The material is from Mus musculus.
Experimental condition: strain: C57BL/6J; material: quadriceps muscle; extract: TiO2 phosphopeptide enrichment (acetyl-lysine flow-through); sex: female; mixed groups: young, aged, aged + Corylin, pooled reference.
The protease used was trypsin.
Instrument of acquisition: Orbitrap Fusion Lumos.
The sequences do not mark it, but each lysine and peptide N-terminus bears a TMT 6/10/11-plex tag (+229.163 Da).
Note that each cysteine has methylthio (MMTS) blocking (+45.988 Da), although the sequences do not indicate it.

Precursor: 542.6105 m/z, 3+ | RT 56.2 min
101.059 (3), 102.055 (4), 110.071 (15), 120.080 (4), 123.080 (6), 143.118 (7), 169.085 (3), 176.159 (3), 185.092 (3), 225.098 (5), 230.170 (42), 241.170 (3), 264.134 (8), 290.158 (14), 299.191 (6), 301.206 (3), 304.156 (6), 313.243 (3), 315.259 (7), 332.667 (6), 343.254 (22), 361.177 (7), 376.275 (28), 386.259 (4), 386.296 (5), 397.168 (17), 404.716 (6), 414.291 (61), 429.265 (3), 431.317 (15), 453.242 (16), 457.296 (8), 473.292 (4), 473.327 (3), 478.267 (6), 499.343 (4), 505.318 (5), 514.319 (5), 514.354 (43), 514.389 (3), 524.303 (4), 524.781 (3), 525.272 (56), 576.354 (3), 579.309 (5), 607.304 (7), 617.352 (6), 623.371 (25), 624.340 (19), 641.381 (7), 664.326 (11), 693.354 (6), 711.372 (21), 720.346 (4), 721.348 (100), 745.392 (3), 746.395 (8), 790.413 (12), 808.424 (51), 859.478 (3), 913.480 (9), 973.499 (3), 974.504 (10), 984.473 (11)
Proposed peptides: {"S(ph)PLGGPPSVCK": "99%"}
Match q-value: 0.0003
From protein: 3',5'-cyclic-AMP phosphodiesterase 4A (Pde4a, O89084)
Taxon: Mus musculus
Marked peaks: 185.092 (internal PS); 230.170 (intact tag); 376.275 (y1); 397.168 (b1); 404.716 (y5^2+); 453.242 (y6^2+); 525.272 (y2); 579.309 (a3); 607.304 (b3); 623.371 (b5-H3PO4); 624.340 (y3); 664.326 (b4); 693.354 (y4-H2O); 711.372 (y4); 721.348 (b5); 790.413 (y5-H2O); 808.424 (y5); 984.473 (b8-H2O)